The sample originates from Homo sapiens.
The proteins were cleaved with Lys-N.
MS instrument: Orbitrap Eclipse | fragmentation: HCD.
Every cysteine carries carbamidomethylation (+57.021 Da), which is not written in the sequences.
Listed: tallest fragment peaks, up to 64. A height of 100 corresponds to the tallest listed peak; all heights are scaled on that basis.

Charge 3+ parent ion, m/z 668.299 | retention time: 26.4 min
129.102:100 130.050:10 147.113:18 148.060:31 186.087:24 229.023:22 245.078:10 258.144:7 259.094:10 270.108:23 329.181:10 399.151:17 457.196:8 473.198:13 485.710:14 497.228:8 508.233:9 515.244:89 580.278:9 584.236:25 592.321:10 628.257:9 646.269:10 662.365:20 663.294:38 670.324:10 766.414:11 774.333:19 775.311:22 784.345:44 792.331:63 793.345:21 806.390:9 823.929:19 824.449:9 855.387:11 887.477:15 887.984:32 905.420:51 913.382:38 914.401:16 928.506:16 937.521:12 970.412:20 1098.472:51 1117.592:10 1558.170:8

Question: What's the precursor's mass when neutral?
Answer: 2001.875 Da, where the mass equals 3 times (m/z − 1.00728).

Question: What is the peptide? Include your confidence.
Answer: KAEGEPGDEGQLEDKGSQE
Posterior probability: 99%
Competing matches: none

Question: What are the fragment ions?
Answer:
130.050 → y1-H2O
148.060 → y1
186.087 → internal-GQ
245.078 → internal-DE
259.094 → y2-NH3
270.108 → internal-PGD
329.181 → b3
399.151 → internal-EPGD
457.196 → b9++
485.710 → b10++
497.228 → b5-H2O
508.233 → y9-H2O++
515.244 → b5
646.269 → y6-NH3
663.294 → y6
774.333 → y7-H2O
775.311 → y7-NH3
784.345 → b8
792.331 → y7
855.387 → b17-H2O++
905.420 → y8
913.382 → b9
970.412 → b10
1098.472 → b11